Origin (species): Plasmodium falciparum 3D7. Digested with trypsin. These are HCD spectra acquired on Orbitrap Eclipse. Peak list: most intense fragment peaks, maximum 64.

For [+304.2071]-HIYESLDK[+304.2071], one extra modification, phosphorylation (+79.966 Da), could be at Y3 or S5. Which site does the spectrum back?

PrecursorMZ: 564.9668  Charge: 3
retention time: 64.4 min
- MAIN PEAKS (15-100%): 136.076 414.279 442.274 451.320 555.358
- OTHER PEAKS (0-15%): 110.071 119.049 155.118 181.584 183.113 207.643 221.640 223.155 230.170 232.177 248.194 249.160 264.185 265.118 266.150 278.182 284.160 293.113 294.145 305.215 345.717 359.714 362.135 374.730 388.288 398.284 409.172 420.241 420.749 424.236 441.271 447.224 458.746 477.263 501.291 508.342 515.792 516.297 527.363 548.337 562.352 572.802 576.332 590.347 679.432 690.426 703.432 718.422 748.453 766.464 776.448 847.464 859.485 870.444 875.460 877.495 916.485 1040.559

S5 is the site: [+304.2071]-HIYES[+79.9663]LDK[+304.2071]. Judged by b3^2 at 359.714, b4^2 at 424.236 and b3 at 718.422, the fit is to S5 and not to Y3.

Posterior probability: 0.99
Peak identities: imm H at 110.071, imm Y at 136.076, b1^2 at 221.640, int. YE-CO at 265.118, b2^2 at 278.182, int. YE at 293.113, whole tag at 305.215, b3^2 at 359.714, y4-H3PO4^2 at 374.730, a1 at 414.279, b4^2 at 424.236, b1 at 442.274, y1 at 451.320, b5-H3PO4^2 at 458.746, a2 at 527.363, y2-H2O at 548.337, b2 at 555.358, b7-H3PO4^2 at 572.802, y3 at 679.432, a3 at 690.426, b3 at 718.422, y4-H3PO4 at 748.453, b4 at 847.464, y5-H3PO4 at 877.495, b5-H3PO4 at 916.485, y6-H3PO4 at 1040.559